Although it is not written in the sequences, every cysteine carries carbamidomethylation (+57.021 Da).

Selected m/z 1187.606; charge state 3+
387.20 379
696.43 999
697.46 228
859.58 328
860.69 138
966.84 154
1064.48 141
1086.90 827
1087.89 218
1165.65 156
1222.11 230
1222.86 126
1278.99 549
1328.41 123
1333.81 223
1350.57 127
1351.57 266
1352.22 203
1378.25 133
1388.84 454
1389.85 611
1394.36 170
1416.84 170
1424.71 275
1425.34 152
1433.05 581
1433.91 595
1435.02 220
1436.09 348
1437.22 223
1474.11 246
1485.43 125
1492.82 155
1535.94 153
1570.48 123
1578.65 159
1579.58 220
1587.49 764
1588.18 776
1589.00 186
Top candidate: FLDNSLDTVLNRPPGFLQ[Deamidated]VCDWLYPLVPDR
Assignment confidence: tentative, 45%
Other possibilities: FLDNSLDTVLN[Deamidated]RPPGFLQVCDWLYPLVPDR - speculative, 30%
The doubt is over which residue is modified.
Measured neutral mass: 3559.796 Da
Peak annotations for the leading candidate: 696.43 = y6, 1086.90 = y18^2, 1588.18 = b27^2, 1433.91 = y11, 1433.05 = b24^2, 1278.99 = y21^2, 1388.84 = b12, 387.20 = y3, 1436.09 = y24^2, 859.58 = y7, 1351.57 = b23^2, 1222.11 = y20^2, 697.46 = y6 M+1, 1435.02 = y11 M+1, 1416.84 = y11-NH3, 1492.82 = y25^2, 1064.48 = b19^2, 860.69 = y7 M+1, 1328.41 = y22^2

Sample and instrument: The sample derives from Rattus norvegicus. Sample details: strain: Brown Norway; material: retina. Peptides were generated by digestion with trypsin. Data were collected on LTQ Orbitrap Velos. Fragment m/z values are accurate only to about 0.5.